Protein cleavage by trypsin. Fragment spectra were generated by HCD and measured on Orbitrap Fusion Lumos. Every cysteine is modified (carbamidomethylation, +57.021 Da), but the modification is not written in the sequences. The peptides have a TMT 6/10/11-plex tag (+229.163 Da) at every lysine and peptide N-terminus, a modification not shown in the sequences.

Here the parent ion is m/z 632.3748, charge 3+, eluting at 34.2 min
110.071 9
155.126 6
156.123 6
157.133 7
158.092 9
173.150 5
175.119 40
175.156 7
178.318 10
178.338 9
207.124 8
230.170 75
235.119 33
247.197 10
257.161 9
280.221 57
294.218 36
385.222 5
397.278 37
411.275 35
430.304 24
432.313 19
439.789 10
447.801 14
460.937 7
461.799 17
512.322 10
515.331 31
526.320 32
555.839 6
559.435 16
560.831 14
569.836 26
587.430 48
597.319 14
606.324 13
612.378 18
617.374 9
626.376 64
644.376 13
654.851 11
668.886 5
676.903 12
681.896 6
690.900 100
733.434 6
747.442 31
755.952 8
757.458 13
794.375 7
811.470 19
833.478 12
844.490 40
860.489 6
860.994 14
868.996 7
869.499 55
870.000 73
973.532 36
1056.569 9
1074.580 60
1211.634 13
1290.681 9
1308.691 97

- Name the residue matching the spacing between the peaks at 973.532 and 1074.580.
  Peak-to-peak difference 101.048; matches threonine (T), residue mass 101.048.

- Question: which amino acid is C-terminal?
  That is arginine (R).

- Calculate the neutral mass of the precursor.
  The m/z less the proton mass (1.00728), all multiplied by 3, is 1894.103 Da.

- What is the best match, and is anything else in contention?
  KPHTESLELQVR (99%)

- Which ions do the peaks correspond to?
  110.071 -> immonium H | 158.092 -> y1-NH3 | 175.119 -> y1 | 207.124 -> int PH-CO | 230.170 -> cleaved tag | 235.119 -> int PH | 257.161 -> y2-NH3 | 294.218 -> b1(2+) | 385.222 -> y3-NH3 | 411.275 -> b3(2+) | 461.799 -> b4(2+) | 515.331 -> y4 | 526.320 -> b5(2+) | 559.435 -> a1 | 560.831 -> b6-H2O(2+) | 569.836 -> b6(2+) | 587.430 -> b1 | 597.319 -> y10-H2O(2+) | 606.324 -> y10(2+) | 617.374 -> b7-H2O(2+) | 626.376 -> b7(2+) | 644.376 -> y5 | 654.851 -> y11(2+) | 681.896 -> b8-H2O(2+) | 690.900 -> b8(2+) | 747.442 -> b9(2+) | 757.458 -> y6 | 811.470 -> b10(2+) | 844.490 -> y7 | 973.532 -> y8 | 1056.569 -> y9-H2O | 1074.580 -> y9 | 1211.634 -> y10 | 1290.681 -> y11-H2O | 1308.691 -> y11